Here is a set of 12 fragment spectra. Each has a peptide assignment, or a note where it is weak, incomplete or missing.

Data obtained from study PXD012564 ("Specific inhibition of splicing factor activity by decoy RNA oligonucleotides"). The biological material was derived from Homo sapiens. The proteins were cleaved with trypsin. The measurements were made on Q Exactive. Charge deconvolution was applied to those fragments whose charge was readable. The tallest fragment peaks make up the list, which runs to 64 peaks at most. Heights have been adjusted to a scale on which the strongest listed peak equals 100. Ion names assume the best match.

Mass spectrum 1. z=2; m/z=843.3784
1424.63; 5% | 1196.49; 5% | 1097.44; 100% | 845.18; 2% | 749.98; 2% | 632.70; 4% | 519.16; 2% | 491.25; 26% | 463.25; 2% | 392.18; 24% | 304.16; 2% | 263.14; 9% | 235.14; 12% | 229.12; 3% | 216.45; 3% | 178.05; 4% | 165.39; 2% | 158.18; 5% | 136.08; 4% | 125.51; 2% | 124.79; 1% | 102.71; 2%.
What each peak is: 263.14 (b2), 392.18 (b3), 491.25 (b4), 1424.63 (b12), 235.14 (a2), 463.25 (a4), 136.08 (imm. Y)
Possible sequences:
- YVEVVPC[+57.0215]STEEMSR: 90%
Calculated mass: 1684.7437 Da | Error: -0.8 ppm | Bonds covered: 4 of 13

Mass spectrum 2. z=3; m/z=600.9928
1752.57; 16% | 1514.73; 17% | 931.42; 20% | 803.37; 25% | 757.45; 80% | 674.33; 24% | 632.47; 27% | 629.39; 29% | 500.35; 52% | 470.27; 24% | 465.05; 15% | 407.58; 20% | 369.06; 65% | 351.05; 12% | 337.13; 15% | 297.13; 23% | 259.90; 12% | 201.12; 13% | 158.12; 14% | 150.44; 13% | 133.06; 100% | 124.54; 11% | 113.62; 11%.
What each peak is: 500.35 (y4), 629.39 (y5), 757.45 (y6), 674.33 (b6), 803.37 (b7), 931.42 (b8)
Possible sequences:
- KGTQC[+57.0215]VEQIQELVLR: 90%
Calculated mass: 1799.9564 Da | Error: +0.1 ppm | Bonds covered: 6 of 14

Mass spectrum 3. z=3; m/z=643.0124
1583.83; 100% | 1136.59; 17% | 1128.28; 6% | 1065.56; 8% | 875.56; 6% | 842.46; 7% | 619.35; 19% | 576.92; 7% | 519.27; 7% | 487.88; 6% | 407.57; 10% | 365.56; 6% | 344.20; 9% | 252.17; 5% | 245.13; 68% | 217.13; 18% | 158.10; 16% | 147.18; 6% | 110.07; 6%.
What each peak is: 619.35 (y5), 1065.56 (y9), 1136.59 (y10), 1583.83 (y14), 245.13 (b2), 344.20 (b3), 217.13 (a2), 519.27 (internal PNVHA), 110.07 (imm. H)
Possible sequences:
- PFVPNVHAAEFVPSFLR: 90%
Calculated mass: 1926.0152 Da | Error: +0.1 ppm | Bonds covered: 5 of 16

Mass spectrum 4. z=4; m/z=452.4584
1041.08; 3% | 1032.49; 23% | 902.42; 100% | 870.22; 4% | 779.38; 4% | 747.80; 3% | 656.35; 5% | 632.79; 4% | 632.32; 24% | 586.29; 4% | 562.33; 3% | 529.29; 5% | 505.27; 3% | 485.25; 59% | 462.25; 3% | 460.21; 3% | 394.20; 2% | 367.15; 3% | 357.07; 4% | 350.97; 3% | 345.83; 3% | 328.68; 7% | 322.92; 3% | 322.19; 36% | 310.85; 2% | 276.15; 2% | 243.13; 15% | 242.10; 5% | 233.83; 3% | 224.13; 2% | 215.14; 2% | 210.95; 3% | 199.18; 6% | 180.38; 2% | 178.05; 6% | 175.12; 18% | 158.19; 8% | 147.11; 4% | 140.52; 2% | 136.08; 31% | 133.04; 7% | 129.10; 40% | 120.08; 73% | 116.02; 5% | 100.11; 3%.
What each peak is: 175.12 (y1), 322.19 (y2), 485.25 (y3), 243.13 (y3^2+), 632.32 (y4), 586.29 (b5), 120.08 (imm. F), 133.04 (imm. C(cam)), 136.08 (imm. Y)
Possible sequences:
- IKDNDKEDGC[+57.0215]FYFR: 90%
Calculated mass: 1805.8043 Da | Error: +0.1 ppm | Bonds covered: 5 of 13

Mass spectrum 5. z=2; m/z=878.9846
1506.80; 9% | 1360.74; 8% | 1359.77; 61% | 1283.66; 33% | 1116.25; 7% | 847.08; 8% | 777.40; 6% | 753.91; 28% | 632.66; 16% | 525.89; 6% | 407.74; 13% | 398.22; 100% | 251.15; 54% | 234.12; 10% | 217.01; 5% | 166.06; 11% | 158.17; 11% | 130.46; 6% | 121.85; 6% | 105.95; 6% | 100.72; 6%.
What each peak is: 407.74 (y8^2+), 1359.77 (y13), 1506.80 (y14), 753.91 (y14^2+), 251.15 (b2), 398.22 (b3)
Possible sequences:
- IHFPLATYAPVISAEK: 60%

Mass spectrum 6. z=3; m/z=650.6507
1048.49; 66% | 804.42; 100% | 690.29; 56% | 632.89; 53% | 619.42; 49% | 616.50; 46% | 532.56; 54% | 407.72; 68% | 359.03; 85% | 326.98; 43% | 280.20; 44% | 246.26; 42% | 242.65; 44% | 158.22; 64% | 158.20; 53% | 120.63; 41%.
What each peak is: 804.42 (y6), 1048.49 (y8), 690.29 (b6)
Possible sequences:
- ETKDTDIVDEAIYYFK: 60%

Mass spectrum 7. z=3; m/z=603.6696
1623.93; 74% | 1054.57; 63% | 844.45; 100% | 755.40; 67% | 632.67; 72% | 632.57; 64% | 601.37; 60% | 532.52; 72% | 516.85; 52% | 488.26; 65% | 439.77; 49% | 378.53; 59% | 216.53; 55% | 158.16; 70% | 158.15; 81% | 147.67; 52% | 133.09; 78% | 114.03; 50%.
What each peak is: 601.37 (y5), 844.45 (y7), 1054.57 (y9), 488.26 (b5), 755.40 (b8)
Possible sequences:
- LSGVMVPAPIQDLEALR: 90%
Calculated mass: 1807.9866 Da | Error: +0.2 ppm | Bonds covered: 4 of 16

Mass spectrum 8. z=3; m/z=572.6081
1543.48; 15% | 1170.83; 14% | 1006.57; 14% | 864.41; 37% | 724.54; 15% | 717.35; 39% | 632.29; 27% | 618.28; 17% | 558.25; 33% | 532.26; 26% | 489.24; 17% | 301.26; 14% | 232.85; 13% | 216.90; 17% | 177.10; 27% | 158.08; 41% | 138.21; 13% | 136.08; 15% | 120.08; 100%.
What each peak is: 489.24 (y4), 618.28 (y5), 717.35 (y6), 864.41 (y7), 120.08 (imm. F), 136.08 (imm. Y)
Possible sequences:
- ASGVTC[+57.0215]LYFVEEGQR: 90%
Calculated mass: 1714.7985 Da | Error: +2.3 ppm | Bonds covered: 4 of 14

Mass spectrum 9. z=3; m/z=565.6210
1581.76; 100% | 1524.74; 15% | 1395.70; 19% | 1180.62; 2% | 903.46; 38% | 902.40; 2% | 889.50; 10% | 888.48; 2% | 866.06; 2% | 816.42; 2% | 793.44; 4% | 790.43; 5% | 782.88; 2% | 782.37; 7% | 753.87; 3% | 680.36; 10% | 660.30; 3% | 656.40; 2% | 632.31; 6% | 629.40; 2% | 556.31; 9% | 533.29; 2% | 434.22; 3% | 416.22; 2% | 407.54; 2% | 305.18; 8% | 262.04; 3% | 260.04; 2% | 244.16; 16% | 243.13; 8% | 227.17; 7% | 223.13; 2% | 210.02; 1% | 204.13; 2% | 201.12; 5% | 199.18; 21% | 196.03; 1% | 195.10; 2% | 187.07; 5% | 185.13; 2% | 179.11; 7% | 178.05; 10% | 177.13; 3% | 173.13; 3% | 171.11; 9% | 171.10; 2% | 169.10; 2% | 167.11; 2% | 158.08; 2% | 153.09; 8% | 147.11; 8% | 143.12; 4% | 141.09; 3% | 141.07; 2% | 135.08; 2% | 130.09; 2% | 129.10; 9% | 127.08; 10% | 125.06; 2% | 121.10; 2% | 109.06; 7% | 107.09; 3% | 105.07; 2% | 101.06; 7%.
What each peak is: 147.11 (y1), 204.13 (y2), 305.18 (y3), 434.22 (y4), 533.29 (y5), 680.36 (y6), 793.44 (y7), 1395.70 (y12), 1524.74 (y13), 1581.76 (y14), 171.11 (b2), 902.40 (b8), 129.10 (y1-H2O), 130.09 (y1-NH3), 753.87 (y13-H2O^2+), 782.37 (y14-H2O^2+), 782.88 (y14-NH3^2+), 143.12 (a2), 187.07 (internal GE)
Possible sequences:
- LGETDEEKLFVETGK: 99%
Calculated mass: 1693.8410 Da | Error: +0.1 ppm | Bonds covered: 10 of 14

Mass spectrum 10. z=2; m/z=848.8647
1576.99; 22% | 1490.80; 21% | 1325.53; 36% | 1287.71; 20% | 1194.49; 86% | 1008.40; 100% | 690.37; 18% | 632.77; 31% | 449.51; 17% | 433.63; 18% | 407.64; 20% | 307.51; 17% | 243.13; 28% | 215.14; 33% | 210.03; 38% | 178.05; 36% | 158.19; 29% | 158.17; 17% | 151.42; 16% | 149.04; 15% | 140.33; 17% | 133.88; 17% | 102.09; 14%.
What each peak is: 1008.40 (y9), 1194.49 (y11), 243.13 (b2), 215.14 (a2)
Possible sequences:
- EIEMSVDDDDINSSK: 60%

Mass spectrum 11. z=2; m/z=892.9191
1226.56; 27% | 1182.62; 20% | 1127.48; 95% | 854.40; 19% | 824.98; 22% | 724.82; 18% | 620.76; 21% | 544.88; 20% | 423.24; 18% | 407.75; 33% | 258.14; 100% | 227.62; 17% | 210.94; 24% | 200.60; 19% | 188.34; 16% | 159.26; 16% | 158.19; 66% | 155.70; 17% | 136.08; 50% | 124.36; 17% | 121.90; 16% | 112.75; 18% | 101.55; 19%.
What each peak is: 854.40 (y7), 1127.48 (y9), 1226.56 (y10), 258.14 (b3)
Possible sequences:
- SAVVDSVC[+57.0215]LESVGFC[+57.0215]R: 90%
Calculated mass: 1783.8233 Da | Error: +0.2 ppm | Bonds covered: 4 of 15

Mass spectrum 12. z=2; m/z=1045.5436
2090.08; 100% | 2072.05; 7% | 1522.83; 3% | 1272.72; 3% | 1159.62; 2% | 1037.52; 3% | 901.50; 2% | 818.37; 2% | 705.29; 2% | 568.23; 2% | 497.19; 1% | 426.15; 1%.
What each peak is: 1159.62 (y10), 1272.72 (y11), 1522.83 (y13), 901.50 (y16^2+), 426.15 (b3), 497.19 (b4), 568.23 (b5), 705.29 (b6), 818.37 (b7), 2090.08 (p)
Possible sequences:
- C[+57.0215]QHAAHIISELILTAQER: 90%
Calculated mass: 2089.0739 Da | Error: -0.6 ppm | Bonds covered: 7 of 17